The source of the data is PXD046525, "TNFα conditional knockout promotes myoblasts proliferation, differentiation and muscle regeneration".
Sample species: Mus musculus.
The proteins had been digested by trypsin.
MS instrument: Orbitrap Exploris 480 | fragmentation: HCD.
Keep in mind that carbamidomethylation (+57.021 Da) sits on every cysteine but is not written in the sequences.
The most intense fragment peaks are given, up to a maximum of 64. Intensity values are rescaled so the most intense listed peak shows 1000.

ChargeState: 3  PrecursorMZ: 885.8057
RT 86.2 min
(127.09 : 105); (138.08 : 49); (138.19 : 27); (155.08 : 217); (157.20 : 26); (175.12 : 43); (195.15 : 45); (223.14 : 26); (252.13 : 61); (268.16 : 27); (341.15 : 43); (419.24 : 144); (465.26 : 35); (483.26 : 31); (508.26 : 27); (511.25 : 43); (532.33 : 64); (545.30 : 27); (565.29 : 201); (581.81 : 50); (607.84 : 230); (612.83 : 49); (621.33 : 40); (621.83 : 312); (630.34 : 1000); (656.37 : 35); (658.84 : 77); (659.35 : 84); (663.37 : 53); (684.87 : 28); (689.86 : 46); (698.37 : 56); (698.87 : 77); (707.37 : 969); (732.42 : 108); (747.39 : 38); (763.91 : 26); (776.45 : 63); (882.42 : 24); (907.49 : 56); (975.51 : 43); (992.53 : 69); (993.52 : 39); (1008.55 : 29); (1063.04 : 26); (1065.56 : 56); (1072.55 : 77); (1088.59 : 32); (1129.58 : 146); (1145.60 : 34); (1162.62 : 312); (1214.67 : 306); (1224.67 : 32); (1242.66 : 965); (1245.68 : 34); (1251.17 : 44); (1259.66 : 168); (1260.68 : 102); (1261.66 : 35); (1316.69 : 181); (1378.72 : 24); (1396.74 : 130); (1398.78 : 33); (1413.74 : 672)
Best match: GPPGRPGLPGADGLPGPPGTMLMLPFR
Reliability: 99%
Not ruled out: none close
Modifications: none | Mass error: +4.8 ppm | Cleavages seen: 18 of 26 | Precursor neutral mass: 2654.395 Da
Assignments:
127.09 → a2
155.08 → b2
175.12 → y1
252.13 → b3
268.16 → int PGL
341.15 → int PGAD
419.24 → y3
465.26 → b5
511.25 → int PGADGL
532.33 → y4
565.29 → b13++
581.81 → y10++
612.83 → b14-H2O++
621.33 → y11-H2O++
621.83 → b14++
630.34 → y11++
658.84 → y12++
659.35 → y12++ isotope
663.37 → y5
689.86 → b16-H2O++
698.37 → y13-H2O++
698.87 → b16++
707.37 → y13++
732.42 → b8
747.39 → b17++
763.91 → y14++
776.45 → y6
907.49 → y7
1008.55 → y8
1065.56 → y9
1072.55 → b12
1129.58 → b13
1162.62 → y10
1214.67 → a14
1242.66 → b14
1251.17 → y25++
1259.66 → y11
1316.69 → y12
1378.72 → b16-H2O
1396.74 → b16
1413.74 → y13